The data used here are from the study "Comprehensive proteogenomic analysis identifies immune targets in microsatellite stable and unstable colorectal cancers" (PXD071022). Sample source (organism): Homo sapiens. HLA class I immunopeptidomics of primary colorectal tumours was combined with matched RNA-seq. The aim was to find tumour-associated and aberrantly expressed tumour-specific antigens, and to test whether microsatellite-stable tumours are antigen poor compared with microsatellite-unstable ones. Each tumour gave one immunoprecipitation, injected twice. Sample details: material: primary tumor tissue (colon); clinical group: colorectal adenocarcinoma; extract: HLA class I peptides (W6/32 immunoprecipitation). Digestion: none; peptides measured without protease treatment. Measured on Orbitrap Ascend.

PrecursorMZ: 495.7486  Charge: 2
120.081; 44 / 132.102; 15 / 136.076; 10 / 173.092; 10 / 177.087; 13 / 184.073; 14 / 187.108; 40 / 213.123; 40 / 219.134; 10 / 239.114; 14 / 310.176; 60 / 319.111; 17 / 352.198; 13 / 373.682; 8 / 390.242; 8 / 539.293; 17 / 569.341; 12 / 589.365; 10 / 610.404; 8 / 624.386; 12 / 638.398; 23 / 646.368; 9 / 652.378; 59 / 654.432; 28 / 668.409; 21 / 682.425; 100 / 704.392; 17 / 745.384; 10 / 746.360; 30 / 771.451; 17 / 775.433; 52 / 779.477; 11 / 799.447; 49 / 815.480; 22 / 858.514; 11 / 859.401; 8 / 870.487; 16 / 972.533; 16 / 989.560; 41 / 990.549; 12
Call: THIFTSDGL
Probability correct: 90%
Mods: none
Chemical formula: C44H67N11O15
Error: +0.8 ppm
Backbone bonds with an ion: 3 of 8
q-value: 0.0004
From protein: Calcium-transporting ATPase type 2C member 1 (ATP2C1, P98194)
Residues the ladder does not order: T1-H2, F4-G8
Ions assigned: 132.102 (y1); 239.114 (b2); 352.198 (b3); 859.401 (b8); 120.081 (imm(F))